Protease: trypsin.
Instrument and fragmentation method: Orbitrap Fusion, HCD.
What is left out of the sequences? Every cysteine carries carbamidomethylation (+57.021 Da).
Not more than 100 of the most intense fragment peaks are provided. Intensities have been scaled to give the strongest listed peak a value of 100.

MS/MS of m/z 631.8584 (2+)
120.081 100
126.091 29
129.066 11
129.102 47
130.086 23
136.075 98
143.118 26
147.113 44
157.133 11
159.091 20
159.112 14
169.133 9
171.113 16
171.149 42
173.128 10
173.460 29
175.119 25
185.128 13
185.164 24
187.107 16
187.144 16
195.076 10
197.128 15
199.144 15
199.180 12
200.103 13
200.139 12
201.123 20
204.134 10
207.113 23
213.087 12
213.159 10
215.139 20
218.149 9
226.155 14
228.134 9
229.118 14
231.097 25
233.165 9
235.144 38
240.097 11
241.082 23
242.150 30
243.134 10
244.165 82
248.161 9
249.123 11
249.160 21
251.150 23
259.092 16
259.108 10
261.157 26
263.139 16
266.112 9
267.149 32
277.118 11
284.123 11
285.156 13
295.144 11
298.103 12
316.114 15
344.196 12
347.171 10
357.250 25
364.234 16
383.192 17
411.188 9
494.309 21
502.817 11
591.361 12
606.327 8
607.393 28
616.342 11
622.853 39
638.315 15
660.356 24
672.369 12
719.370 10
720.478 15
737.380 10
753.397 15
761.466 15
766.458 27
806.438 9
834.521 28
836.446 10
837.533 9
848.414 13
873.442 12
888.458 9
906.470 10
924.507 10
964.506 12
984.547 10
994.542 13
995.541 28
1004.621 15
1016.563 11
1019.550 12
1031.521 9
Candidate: EEGLNIIHLPK
Confidence in the match: 0.99
Modifications: none; Elemental formula: C57H95N15O17; Monoisotopic mass: 1261.7030 Da; Error: -0.6 ppm; Explained intensity: 30%; Backbone bonds with an ion: 9 of 10; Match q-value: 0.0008; Residues whose order the peaks leave open: none
Assignments: 129.102: y1-H2O | 130.086: y1-NH3 | 147.113: y1 | 226.155: y2-H2O | 231.097: a2 | 241.082: b2-H2O | 244.165: y2 | 259.092: b2 | 285.156: GLN internal | 298.103: b3-H2O | 316.114: b3 | 357.250: y3 | 364.234: IIH internal | 411.188: b4-H2O | 494.309: y4 | 502.817: y9++ | 607.393: y5 | 622.853: p-H2O++ | 638.315: b6-H2O | 720.478: y6 | 834.521: y7 | 888.458: b8-H2O | 906.470: b8 | 1004.621: y9 | 1019.550: b9